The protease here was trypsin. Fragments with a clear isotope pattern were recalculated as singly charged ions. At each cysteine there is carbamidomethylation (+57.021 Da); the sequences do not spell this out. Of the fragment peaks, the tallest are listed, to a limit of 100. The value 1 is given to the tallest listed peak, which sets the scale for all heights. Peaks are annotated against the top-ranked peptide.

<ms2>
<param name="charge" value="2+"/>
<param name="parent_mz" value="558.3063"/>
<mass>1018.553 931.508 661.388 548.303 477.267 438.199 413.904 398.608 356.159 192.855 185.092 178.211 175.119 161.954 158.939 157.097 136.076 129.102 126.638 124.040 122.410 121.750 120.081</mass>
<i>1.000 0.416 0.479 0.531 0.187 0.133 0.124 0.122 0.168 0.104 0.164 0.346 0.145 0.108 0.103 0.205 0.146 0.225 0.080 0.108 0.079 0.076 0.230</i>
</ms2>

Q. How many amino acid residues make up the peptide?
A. The peptide is 11 residues long.

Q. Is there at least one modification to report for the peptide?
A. No.

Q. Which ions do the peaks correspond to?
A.
- 477.267: y4
- 548.303: y5 +A
- 661.388: y6 +I
- 1018.553: y10
- 185.092: b2 +PS
- 356.159: b4 +GN
- 129.102: y1-H2O
- 438.199: b5-NH3
- 157.097: a2

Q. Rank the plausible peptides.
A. PSGNVIATTQK
Probability: 0.99
Could also be: nothing close

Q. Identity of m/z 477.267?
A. mz=477.267; ion=y4; description=the last 4 residues (TTQK), charge 1+

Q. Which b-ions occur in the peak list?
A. b2 and b4.

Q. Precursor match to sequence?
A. From the calculated m/z, 558.3064, an error of -0.2 ppm follows.